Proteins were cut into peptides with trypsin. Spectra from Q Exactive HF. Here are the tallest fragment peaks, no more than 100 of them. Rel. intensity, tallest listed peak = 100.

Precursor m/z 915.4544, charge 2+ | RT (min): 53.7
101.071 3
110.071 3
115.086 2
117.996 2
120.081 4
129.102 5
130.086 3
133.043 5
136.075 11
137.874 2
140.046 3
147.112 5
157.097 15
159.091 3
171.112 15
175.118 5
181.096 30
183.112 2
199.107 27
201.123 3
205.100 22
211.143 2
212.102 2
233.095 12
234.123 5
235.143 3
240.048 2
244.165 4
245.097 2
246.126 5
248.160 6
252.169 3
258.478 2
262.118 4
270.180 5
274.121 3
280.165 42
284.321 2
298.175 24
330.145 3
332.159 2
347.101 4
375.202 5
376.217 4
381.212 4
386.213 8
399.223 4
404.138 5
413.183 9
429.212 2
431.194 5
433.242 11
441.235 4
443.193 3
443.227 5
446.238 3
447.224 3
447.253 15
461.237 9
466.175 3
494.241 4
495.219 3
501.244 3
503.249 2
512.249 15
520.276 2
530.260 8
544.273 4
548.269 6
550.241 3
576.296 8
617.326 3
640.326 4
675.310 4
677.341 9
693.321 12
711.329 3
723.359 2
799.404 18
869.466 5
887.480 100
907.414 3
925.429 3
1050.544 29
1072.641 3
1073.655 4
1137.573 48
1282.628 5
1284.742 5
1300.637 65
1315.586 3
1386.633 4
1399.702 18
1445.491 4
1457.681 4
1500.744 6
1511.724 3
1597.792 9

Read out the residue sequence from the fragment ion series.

At charge 2+, a precursor m/z of 915.4544 gives a neutral mass of 1828.894 Da.

We read the y series from the C-terminus, starting from water plus a proton (19.018):
y1 147.112: +128.094 = K
y2 248.160: +101.048 = T
y3 376.217: +128.057 = Q
y4 447.253: +71.036 = A
y5 576.296: +129.043 = E
y6 677.341: +101.045 = T
y8 887.480: +210.139 = perhaps L/I + P (order unknown)
y9 1050.544: +163.064 = Y
y10 1137.573: +87.029 = S
y11 1300.637: +163.064 = Y
y12 1399.702: +99.065 = V
y13 1500.744: +101.042 = T
y14 1597.792: +97.048 = P
Delta mass, final y ion to intact peptide (MH+): 232.11 = residues not identified by this step

b ladder, starting at 1.007 for a proton, read from the N-terminus:
b2 233.095: +232.088 = perhaps M + T (order unknown)
b3 330.145: +97.050 = P
b4 431.194: +101.049 = T
b5 530.260: +99.066 = V
b6 693.321: +163.061 = Y

Sequence with mass gaps: [232.088 Da]PTVYSY[210.139 Da]TEAQTK.

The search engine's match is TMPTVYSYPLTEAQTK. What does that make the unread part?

- TM: calculated 232.088, observed 232.088
- PL: calculated 210.137, observed 210.139
Whole peptide: calculated 1828.892 Da, measured 1828.894.

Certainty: 99%
Ion assignments:
y1	147.112
y2	248.160
y3	376.217
y4	447.253
y5	576.296
y6	677.341
y8	887.480
y9	1050.544
y10	1137.573
y11	1300.637
y12	1399.702
y13	1500.744
y14	1597.792
y14^2	799.404
b2	233.095
b3	330.145
b4	431.194
b5	530.260
b6	693.321
y1-H2O	129.102
y1-NH3	130.086
y8-H2O	869.466
y11-H2O	1282.628
b4-H2O	413.183
b5-H2O	512.249
b6-H2O	675.310
a2	205.100
int PT-CO	171.112
int PT-H2O	181.096
int TV-H2O	183.112
int PT	199.107
int TV	201.123
int PL	211.143
int PTV-H2O	280.165
int PTV	298.175
int MPTV	429.212
int PLTE	441.235
int PTVY	461.237
int PTVYS	548.269
int PLTEAQ	640.326
int PTVYSY	711.329
imm. Q	101.071
imm. Y	136.075